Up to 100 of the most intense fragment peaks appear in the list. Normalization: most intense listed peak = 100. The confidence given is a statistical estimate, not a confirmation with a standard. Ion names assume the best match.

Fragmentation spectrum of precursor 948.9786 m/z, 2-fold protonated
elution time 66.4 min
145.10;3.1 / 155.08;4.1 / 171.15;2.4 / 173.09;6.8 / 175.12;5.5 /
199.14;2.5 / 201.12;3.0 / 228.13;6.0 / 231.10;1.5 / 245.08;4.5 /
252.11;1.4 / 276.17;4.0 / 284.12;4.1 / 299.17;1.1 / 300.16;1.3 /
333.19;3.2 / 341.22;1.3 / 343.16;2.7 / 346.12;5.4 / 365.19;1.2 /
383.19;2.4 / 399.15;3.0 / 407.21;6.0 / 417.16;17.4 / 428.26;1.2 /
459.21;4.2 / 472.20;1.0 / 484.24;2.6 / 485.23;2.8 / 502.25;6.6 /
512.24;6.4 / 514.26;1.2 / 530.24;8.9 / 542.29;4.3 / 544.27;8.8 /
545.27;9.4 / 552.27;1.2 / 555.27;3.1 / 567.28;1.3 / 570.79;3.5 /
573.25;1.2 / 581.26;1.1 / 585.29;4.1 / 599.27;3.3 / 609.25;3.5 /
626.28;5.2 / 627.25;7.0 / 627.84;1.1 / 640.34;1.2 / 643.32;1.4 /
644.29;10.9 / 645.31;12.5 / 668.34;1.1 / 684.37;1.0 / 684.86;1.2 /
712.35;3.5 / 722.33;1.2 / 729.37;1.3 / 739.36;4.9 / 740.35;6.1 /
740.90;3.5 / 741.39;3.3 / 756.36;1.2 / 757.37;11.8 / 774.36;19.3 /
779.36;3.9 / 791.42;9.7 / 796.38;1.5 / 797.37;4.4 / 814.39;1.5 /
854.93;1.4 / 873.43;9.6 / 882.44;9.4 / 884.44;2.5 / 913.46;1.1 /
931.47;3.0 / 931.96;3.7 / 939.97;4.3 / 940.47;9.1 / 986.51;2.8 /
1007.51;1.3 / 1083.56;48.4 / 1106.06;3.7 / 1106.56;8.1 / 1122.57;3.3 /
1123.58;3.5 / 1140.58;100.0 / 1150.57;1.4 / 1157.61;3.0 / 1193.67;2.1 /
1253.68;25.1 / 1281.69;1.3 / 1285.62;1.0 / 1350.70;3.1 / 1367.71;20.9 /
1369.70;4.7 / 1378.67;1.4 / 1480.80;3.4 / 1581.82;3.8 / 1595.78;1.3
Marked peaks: 145.10 a2; 155.08 b2-H2O; 173.09 b2; 175.12 y1; 228.13 internal LN; 231.10 internal TE; 245.08 internal ED; 276.17 y2; 284.12 b3-H2O; 341.22 internal LNL; 343.16 internal DLN; 346.12 internal TED; 399.15 b4-H2O; 407.21 y3; 417.16 b4; 459.21 internal TEDL; 472.20 internal EDLN; 502.25 a5; 512.24 b5-H2O; 530.24 b5; 542.29 y9^2; 544.27 y4; 570.79 y10^2; 626.28 b6-H2O; 627.25 b6-NH3; 644.29 b6; 645.31 y5; 729.37 a7; 739.36 b7-H2O; 740.35 b7-NH3; 740.90 y13^2; 757.37 b7; 774.36 y6; 796.38 b8-H2O; 797.37 b8-NH3; 814.39 b8; 873.43 y7; 913.46 y16^2; 939.97 precursor-H2O^2; 940.47 precursor-NH3^2; 986.51 y8; 1007.51 b10-NH3; 1083.56 y9; 1122.57 y10-H2O; 1123.58 y10-H2O iso1; 1140.58 y10; 1253.68 y11; 1350.70 y12-NH3; 1367.71 y12; 1480.80 y13
Best candidate: ATEDLNLGPLVETHMTR
Confidence in the match: 0.99
Mods: none
Elemental formula: C80H133N23O28S
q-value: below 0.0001
Protein match: NADH-quinone oxidoreductase chain 3 (nqo3, P29915)
Position in protein: 141-157
Observed mass: 1895.943 Da
Stretches of unproven order: E3-D4

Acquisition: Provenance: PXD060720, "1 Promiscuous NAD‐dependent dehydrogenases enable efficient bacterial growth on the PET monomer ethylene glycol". Sample from Paracoccus denitrificans SD1. Sample details: material: cells. Proteins were proteolysed with trypsin. Mass spectrometer: Orbitrap Exploris 480. Fragmentation method: HCD.